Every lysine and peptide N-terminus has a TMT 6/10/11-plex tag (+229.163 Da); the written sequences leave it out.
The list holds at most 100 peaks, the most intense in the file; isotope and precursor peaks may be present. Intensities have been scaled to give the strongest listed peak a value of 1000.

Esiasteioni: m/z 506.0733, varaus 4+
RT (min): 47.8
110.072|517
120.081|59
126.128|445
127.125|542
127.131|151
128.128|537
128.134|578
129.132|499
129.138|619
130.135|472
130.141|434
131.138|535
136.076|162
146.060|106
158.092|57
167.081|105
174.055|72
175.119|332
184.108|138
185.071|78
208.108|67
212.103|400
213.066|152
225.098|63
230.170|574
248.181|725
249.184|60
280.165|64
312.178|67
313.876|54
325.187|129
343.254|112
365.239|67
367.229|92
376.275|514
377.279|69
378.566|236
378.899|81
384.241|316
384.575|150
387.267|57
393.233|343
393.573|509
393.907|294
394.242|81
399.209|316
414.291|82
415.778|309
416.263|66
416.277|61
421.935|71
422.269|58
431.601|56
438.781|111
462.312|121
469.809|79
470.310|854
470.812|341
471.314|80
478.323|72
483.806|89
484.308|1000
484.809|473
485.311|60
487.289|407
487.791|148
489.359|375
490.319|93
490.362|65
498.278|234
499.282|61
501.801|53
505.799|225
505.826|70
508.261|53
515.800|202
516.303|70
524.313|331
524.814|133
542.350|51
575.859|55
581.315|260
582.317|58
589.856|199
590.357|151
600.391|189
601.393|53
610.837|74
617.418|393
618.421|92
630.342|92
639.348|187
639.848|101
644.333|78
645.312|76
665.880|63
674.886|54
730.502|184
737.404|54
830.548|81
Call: KVSGHPNIIQLK
P(correct): 99%
Calculated monoisotopic mass: 2020.2766 Da | Precursor mass error: -6.2 ppm | Intensity explained: 53% | Backbone bonds with an ion: 8 of 11 | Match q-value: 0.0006 | Protein match: phosphorylase kinase (PHKG1, A0A9L0QY46) | Taxon: Equus caballus
Annotation: y1 at 376.275; y2 at 489.359; y3 at 617.418; y4 at 730.502; b3^2+ at 387.267; b4 at 830.548; b4^2+ at 415.778; b5^2+ at 484.308; b7^2+ at 589.856; b7^3+ at 393.573; y3-17 at 600.391; internal-PNI at 325.187; imm. H at 110.072; tag ion at 230.170; reporter at 126.128; reporter at 127.125; reporter at 127.131; reporter at 128.128; reporter at 128.134; reporter at 129.132; reporter at 129.138; reporter at 130.135; reporter at 130.141; reporter at 131.138; y1 iso1 at 377.279; b7^3+ iso1 at 393.907; b7^3+ iso2 at 394.242; b4^2+ iso1 at 416.277; b5^2+ iso1 at 484.809; b5^2+ iso2 at 485.311; y2 iso1 at 490.362; b7^2+ iso1 at 590.357; y3-17 iso1 at 601.393; y3 iso1 at 618.421

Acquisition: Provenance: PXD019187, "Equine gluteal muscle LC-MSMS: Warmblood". This one is from Equus caballus. Sample details: strain: Warmblood; material: gluteus medius muscle; mixed groups: myofibrillar myopathy and control horses in one TMT10 set; extract: RIPA buffer protein extract, tryptic peptides. Digestion was done with trypsin. What were the spectra measured on? Q Exactive HF.